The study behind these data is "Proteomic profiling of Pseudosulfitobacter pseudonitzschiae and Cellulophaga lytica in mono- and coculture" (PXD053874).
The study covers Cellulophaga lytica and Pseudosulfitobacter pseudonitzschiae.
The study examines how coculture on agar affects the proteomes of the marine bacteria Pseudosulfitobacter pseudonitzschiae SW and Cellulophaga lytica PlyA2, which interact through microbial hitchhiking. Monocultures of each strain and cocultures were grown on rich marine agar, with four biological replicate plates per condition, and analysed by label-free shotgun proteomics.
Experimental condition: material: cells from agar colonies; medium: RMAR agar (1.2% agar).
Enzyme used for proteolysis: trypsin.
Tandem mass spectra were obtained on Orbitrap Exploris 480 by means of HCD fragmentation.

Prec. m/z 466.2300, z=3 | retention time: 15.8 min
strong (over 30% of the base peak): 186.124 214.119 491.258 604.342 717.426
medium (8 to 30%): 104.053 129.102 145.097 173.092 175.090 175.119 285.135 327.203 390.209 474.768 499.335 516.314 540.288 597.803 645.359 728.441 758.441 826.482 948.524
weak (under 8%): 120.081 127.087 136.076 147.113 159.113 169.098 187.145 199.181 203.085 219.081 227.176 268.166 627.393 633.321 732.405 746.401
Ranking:
* MADMGYTQPVKR 0.99
Mods: none
Theoretical neutral mass: 1395.6639 Da
Mass error: +3.1 ppm
Backbone bonds with an ion: 8 of 11
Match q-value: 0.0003
Organism: Cellulophaga lytica
Observed mass: 1395.668 Da
Termini: one end was not made by the enzyme
Order not shown by the fragments: G5-Y6, P9-K11
What each peak is: immonium M 104.053, y4 499.335, y6 728.441, a2 175.090, y8 948.524, y9++ 540.288, y8++ 474.768, y10++ 597.803, y1 175.119, immonium Y 136.076, y5 627.393, y11++ 633.321, b2 203.085